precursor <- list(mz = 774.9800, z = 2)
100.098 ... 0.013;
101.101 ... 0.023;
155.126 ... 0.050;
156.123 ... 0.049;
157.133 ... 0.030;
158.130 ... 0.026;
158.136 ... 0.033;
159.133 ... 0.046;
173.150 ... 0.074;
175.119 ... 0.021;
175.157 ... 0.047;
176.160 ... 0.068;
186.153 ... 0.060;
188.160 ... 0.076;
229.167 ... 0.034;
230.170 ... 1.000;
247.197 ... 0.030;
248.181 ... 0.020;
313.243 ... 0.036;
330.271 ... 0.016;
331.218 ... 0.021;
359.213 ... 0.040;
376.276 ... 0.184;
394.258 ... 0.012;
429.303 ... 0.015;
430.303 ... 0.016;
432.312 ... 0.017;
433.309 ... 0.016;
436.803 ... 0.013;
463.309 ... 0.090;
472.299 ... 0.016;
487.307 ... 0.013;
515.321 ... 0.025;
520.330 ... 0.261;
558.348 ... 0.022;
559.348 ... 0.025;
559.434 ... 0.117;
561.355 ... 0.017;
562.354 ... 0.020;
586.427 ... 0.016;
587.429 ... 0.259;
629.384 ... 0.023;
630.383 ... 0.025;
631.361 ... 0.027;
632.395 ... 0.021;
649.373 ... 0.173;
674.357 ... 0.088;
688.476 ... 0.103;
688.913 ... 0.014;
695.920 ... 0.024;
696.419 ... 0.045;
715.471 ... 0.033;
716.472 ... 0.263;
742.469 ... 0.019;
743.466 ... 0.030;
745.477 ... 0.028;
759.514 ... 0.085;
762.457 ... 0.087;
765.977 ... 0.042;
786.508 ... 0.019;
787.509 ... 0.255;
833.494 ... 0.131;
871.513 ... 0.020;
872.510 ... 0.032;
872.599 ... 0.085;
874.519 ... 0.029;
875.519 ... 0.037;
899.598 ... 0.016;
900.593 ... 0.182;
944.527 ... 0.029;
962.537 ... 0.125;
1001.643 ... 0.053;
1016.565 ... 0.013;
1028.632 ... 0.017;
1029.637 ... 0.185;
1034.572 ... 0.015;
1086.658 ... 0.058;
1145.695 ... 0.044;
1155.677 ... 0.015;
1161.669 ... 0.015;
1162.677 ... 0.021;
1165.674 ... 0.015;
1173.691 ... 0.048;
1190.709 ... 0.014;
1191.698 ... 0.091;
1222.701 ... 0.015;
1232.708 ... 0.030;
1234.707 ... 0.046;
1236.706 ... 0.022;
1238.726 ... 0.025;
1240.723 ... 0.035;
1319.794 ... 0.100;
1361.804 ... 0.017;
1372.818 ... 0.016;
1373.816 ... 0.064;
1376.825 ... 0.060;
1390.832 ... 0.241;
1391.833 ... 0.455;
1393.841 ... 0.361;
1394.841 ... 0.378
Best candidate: (tmt)-K(tmt)EAIEGSK(tmt)
Confidence: 0.90
Molecular formula: C60[13C]12H124N13[15N]3O20; Precursor error: -2.4 ppm; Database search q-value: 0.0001
Explained peaks: 376.28: y1; 463.31: y2; 520.33: y3; 649.37: y4; 762.46: y5; 833.49: y6; 962.54: y7; 587.43: b1; 716.47: b2; 787.51: b3; 900.59: b4; 1029.64: b5; 515.32: b5^2; 1086.66: b6; 1173.69: b7; 631.36: y4-H2O; 944.53: y7-H2O; 1155.68: b7-H2O; 559.43: a1; 688.48: a2; 759.51: a3; 872.60: a4; 1001.64: a5; 1145.70: a7; 765.98: precursor-H2O^2; 230.17: tag ion

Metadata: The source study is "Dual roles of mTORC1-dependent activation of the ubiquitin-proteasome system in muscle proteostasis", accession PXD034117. Origin (species): Mus musculus. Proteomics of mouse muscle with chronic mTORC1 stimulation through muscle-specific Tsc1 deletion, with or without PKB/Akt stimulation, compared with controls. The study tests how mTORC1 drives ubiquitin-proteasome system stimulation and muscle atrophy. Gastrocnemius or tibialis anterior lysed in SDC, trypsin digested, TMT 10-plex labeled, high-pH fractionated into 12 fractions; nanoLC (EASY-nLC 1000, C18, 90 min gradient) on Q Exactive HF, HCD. Sample details: material: skeletal muscle. Proteolytic enzyme: trypsin. Instrument | Q Exactive HF.